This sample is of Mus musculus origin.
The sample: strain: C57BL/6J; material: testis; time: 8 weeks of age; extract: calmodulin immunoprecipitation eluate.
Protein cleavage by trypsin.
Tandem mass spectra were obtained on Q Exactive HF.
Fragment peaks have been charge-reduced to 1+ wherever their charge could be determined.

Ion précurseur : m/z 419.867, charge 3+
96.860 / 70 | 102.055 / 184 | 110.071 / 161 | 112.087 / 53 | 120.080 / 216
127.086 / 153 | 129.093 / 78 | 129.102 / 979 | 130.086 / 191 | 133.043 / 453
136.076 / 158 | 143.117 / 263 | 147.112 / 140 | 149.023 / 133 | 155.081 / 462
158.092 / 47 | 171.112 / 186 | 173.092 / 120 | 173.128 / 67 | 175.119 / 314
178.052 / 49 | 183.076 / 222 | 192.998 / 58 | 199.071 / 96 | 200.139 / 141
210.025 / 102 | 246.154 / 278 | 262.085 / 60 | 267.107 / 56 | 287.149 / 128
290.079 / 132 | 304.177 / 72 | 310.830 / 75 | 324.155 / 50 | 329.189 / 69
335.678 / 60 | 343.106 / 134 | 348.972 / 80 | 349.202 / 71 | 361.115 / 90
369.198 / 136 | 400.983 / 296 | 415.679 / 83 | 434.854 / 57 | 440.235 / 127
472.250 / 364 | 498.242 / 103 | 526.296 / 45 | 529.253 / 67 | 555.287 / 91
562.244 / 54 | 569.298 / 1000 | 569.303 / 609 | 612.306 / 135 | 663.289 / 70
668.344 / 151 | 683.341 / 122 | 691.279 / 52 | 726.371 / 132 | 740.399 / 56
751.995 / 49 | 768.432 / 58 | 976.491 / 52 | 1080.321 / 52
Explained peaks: 102.055 (a1), 112.087 (R-NH3 immonium), 133.043 (C(cam) immonium), 158.092 (y1-NH3), 173.092 (a2), 175.119 (y1), 183.076 (b2-H2O), 246.154 (y2), 324.155 (PPE internal), 343.106 (b3-H2O), 349.202 (y6²⁺), 361.115 (b3), 440.235 (y8-H2O²⁺), 472.250 (y4), 529.253 (y9²⁺), 569.303 (y5), 768.432 (y7)
Possible identities:
#1 EAC(cam)EAKPPEAR | almost certain, 99%
Modified residues: carbamidomethylation on C3; Monoisotopic mass: 1256.5819 Da; Explained intensity: 31%; Backbone bonds with an ion: 8 of 10; Protein's organism: Mus musculus; Precursor neutral mass: 1256.579 Da; Residues whose order the peaks leave open: E1-A2, P8-E9